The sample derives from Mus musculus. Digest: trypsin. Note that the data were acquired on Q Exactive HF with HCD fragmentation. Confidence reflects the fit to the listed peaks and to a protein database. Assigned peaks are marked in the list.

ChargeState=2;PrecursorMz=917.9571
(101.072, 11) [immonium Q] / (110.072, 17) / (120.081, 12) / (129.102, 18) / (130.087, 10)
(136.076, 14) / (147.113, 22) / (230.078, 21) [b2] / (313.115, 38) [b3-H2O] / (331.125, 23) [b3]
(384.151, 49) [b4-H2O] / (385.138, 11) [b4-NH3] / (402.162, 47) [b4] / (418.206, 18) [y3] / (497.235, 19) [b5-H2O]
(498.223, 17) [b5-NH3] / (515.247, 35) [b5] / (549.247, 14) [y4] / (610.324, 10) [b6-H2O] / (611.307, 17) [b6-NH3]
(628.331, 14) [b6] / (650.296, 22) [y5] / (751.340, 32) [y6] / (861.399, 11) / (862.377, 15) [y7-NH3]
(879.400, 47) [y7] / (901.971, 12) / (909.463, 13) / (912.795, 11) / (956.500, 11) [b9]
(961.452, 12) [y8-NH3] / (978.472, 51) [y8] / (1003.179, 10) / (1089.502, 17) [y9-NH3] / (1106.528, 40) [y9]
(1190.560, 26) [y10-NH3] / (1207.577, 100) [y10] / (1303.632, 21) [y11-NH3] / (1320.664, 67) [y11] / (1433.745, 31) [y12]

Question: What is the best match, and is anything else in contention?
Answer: DNTALLTQVQTTMREN (confidence 99%)

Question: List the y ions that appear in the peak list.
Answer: y3, y4, y5, y6, y7, y8, y9, y10, y11 and y12.